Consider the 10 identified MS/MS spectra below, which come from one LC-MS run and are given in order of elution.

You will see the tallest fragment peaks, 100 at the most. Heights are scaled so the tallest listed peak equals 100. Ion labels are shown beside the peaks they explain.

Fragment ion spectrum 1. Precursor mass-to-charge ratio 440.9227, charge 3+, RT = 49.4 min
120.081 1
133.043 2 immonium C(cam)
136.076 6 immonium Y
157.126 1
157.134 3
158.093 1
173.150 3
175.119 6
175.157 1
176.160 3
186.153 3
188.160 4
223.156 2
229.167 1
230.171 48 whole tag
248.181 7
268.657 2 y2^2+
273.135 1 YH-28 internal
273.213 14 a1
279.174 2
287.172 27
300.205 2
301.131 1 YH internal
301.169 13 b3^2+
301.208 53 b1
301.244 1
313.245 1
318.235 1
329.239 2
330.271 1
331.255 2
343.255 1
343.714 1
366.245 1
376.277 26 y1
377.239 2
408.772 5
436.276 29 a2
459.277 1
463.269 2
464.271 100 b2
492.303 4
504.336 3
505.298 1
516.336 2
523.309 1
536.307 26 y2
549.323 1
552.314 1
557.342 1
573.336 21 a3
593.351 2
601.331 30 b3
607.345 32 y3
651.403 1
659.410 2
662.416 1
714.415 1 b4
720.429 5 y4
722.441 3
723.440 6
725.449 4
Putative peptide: [TMT6plex]-AYHLAC[Carbamidomethyl]K[TMT6plex] 99%
Backbone bonds with an ion: 6 of 6; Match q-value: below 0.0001

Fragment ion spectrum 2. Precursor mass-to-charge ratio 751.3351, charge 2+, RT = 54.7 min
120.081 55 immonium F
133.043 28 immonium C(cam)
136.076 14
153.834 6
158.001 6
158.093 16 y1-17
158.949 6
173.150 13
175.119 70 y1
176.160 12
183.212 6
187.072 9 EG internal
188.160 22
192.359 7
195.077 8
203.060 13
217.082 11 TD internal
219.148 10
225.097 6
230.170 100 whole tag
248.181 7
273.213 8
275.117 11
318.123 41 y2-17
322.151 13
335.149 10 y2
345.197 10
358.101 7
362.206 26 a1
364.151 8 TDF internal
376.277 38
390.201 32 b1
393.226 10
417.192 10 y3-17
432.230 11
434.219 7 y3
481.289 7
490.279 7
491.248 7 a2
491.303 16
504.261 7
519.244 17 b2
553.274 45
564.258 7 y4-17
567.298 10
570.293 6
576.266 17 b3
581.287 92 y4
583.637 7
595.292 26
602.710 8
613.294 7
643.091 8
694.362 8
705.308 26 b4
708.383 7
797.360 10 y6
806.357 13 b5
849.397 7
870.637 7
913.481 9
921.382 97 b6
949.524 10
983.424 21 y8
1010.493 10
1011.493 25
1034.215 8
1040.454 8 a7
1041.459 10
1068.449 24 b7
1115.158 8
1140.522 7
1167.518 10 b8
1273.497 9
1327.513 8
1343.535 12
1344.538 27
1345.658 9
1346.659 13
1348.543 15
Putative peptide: [TMT6plex]-C[Carbamidomethyl]EGETDFVC[Carbamidomethyl]R 99%
Backbone bonds with an ion: 9 of 9; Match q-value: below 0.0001

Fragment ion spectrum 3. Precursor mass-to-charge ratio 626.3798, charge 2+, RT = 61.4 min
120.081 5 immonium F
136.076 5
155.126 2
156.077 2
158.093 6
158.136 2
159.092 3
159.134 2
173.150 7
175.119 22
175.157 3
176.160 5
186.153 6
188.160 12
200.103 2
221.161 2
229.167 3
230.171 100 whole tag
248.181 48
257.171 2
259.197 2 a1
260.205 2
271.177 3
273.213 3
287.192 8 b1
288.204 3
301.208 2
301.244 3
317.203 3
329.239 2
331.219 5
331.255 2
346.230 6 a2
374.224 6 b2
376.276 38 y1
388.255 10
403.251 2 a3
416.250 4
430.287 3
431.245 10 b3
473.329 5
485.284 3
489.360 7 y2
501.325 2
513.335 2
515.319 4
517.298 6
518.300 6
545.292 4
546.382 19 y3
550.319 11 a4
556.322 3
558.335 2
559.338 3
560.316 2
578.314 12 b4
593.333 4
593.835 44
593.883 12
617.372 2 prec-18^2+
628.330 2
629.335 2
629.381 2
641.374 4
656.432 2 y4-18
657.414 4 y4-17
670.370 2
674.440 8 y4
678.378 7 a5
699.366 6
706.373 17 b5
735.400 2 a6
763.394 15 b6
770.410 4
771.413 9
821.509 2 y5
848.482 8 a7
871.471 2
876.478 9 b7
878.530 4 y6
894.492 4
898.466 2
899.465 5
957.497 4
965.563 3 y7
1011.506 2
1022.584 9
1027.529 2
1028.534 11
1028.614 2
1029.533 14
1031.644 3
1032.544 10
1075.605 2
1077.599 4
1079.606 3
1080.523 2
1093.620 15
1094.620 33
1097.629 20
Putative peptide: [TMT6plex]-GSGFQGLK[TMT6plex] 99%
Backbone bonds with an ion: 7 of 7; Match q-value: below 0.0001

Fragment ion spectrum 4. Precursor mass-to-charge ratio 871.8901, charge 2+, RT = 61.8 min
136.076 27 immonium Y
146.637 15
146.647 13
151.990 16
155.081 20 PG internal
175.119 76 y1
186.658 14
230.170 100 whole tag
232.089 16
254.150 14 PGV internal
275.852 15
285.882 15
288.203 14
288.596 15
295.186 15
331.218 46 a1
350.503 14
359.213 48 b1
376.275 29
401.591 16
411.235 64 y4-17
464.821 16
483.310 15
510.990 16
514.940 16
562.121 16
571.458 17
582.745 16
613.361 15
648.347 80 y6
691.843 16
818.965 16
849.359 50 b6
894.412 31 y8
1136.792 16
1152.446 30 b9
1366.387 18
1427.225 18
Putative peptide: [TMT6plex]-EAC[Carbamidomethyl]SGDMDGYPGVR 90%
Backbone bonds with an ion: 5 of 13; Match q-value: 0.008

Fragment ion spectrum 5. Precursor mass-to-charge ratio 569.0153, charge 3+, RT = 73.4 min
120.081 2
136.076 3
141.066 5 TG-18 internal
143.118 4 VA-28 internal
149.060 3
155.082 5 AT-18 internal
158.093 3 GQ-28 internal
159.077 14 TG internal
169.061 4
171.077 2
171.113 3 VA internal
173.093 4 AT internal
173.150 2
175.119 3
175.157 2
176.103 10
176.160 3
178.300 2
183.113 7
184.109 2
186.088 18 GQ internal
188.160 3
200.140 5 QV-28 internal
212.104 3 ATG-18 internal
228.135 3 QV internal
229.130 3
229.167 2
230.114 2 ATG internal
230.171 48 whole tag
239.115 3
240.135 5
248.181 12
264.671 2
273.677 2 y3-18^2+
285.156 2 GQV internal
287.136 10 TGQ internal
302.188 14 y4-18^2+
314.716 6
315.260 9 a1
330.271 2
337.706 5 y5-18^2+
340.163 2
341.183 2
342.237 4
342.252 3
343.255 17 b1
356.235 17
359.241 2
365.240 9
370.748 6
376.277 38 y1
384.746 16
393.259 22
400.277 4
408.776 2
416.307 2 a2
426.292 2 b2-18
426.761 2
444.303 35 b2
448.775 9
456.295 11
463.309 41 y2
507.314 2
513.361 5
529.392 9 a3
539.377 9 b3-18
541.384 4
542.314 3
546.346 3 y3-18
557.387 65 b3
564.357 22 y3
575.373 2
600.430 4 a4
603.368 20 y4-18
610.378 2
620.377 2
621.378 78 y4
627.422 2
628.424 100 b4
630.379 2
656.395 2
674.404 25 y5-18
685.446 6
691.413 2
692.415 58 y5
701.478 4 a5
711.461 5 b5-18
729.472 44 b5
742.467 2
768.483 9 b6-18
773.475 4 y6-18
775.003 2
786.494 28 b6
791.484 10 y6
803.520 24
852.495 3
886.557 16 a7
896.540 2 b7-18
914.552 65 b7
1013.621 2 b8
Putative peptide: [TMT6plex]-ITIATGQVAGTSK[TMT6plex] 99%
Backbone bonds with an ion: 12 of 12; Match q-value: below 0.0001

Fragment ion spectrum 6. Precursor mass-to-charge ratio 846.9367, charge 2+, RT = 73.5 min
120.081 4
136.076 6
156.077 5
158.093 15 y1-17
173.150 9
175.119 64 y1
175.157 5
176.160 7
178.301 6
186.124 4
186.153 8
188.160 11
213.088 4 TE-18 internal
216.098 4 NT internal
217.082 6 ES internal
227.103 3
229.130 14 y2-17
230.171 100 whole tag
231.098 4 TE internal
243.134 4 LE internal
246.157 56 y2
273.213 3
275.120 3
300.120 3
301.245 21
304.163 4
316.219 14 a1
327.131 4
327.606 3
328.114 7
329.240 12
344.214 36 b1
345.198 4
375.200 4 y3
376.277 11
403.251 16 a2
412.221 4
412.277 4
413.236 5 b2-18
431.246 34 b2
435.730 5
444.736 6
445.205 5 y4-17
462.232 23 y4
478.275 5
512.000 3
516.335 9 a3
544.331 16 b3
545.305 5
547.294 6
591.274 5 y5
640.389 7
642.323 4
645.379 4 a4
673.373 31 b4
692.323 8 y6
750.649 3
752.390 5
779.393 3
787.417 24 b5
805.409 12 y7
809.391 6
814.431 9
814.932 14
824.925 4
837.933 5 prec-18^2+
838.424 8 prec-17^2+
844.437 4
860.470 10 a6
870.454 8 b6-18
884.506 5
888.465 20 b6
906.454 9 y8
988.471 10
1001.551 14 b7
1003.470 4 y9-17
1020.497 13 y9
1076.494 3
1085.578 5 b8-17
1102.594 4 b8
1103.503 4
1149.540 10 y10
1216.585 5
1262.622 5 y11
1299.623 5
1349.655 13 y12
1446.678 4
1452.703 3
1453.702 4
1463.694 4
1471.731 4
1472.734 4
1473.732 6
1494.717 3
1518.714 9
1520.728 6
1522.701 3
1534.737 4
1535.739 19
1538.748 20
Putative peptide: [TMT6plex]-NSLENTLTESEAR 99%
Backbone bonds with an ion: 12 of 12; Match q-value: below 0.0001

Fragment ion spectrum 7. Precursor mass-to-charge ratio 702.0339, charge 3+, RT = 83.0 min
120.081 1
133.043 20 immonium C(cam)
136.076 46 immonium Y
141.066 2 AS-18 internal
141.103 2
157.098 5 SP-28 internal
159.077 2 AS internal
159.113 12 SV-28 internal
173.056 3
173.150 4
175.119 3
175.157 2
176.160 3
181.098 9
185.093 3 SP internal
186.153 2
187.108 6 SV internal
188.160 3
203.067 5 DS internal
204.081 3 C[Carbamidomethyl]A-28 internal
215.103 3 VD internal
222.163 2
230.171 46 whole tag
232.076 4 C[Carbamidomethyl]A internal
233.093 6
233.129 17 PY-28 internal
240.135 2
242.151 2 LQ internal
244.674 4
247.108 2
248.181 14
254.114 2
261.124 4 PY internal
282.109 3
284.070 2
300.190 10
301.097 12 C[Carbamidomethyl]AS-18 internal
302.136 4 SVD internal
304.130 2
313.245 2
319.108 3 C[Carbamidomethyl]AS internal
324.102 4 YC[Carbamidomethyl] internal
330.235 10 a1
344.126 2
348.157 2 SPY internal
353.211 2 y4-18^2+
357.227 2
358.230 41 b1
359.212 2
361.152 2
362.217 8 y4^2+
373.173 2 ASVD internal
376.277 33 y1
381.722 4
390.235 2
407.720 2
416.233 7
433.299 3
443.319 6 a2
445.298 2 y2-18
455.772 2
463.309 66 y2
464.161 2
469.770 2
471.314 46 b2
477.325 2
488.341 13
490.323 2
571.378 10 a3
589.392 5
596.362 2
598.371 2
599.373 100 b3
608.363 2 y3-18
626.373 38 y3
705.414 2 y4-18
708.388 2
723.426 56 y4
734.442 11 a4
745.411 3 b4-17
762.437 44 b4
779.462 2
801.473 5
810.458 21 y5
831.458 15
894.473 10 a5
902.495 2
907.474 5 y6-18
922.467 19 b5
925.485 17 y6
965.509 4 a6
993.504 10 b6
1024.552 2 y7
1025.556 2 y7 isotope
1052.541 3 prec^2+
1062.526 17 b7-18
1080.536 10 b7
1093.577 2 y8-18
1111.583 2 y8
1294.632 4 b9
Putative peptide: [TMT6plex]-QLQYC[Carbamidomethyl]ASVDSPYSK[TMT6plex] 99%
Backbone bonds with an ion: 13 of 13; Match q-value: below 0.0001

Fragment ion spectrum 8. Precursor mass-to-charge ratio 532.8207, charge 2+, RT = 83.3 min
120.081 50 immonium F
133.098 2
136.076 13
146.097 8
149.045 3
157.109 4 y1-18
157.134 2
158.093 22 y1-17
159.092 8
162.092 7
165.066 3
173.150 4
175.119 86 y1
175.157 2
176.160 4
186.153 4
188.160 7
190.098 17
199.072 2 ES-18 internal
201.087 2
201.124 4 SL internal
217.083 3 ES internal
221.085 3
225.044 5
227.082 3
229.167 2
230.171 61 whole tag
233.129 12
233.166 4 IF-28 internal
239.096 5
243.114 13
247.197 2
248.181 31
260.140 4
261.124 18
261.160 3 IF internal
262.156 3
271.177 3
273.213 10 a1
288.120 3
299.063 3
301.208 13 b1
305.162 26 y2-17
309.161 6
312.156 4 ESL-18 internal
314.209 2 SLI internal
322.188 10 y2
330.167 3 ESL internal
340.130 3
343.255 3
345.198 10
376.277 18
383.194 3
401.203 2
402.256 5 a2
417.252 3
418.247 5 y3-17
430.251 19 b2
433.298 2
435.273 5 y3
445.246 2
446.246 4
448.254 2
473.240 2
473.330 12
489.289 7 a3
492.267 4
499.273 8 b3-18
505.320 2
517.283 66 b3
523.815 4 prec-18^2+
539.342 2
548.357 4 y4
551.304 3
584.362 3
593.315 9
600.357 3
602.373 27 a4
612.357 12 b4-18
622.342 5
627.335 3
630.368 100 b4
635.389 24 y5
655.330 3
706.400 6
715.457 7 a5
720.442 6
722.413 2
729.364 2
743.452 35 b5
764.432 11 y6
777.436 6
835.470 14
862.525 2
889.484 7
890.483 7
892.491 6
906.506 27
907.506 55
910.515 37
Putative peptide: [TMT6plex]-AESLIFR 99%
Backbone bonds with an ion: 6 of 6; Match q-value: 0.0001

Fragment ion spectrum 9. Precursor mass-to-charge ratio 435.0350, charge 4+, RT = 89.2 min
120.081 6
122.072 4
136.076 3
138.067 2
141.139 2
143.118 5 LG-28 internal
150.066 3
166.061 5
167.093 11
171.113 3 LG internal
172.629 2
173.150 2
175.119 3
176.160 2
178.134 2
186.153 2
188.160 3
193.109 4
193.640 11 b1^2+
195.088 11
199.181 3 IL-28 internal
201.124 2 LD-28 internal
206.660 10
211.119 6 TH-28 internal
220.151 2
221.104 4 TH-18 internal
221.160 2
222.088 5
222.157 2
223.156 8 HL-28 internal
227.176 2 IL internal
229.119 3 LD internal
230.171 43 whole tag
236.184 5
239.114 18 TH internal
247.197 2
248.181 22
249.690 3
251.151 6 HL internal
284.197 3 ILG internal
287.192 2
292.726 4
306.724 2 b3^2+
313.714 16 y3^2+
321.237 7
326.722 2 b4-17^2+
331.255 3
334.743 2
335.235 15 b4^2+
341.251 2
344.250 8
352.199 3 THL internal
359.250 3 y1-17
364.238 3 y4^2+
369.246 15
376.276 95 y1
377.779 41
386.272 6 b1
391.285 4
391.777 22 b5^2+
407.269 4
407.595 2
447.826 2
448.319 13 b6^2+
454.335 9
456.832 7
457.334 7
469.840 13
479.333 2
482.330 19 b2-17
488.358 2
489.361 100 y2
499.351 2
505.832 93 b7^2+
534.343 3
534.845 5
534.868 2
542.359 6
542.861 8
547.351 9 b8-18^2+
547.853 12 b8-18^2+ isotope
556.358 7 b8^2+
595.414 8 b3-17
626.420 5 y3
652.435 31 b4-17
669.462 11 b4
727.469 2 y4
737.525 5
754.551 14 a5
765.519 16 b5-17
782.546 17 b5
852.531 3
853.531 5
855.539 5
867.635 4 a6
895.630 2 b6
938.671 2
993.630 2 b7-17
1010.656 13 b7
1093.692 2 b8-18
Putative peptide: [TMT6plex]-RILGLLDTHLK[TMT6plex] 99%
Backbone bonds with an ion: 9 of 10; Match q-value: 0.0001

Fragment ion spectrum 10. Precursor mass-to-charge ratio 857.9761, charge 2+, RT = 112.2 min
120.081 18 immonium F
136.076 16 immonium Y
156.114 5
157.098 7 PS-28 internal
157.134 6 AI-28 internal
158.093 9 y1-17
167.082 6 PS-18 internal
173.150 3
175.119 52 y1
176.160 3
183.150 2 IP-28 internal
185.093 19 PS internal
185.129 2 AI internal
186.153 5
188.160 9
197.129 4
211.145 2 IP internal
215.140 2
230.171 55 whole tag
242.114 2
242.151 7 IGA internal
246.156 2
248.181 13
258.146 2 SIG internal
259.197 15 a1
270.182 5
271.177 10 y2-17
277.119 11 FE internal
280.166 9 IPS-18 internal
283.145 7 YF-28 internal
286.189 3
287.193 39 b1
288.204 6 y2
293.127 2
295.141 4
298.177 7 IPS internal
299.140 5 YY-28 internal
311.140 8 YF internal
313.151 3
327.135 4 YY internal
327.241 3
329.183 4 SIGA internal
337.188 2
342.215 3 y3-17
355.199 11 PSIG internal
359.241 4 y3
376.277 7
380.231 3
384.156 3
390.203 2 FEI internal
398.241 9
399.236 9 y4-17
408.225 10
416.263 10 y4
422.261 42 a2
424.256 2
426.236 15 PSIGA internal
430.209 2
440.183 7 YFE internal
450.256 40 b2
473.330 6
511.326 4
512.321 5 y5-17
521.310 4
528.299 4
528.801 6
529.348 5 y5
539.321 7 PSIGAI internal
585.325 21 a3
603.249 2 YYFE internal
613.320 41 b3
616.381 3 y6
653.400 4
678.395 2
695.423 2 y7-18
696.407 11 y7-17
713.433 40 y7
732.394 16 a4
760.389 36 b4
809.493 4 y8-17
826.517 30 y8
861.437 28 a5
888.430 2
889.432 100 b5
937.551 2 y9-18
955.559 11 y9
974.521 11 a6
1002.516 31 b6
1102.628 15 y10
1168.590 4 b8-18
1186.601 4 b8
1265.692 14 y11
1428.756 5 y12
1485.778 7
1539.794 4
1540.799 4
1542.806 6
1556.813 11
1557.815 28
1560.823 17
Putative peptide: [TMT6plex]-GYYFEIPSIGAIR 99%
Backbone bonds with an ion: 12 of 12; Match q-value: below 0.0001

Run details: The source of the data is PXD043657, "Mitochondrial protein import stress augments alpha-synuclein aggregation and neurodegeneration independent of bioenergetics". In terms of species, the sample is from Mus musculus. Enzymatic digestion was performed using trypsin. Data acquired on Orbitrap Fusion Lumos.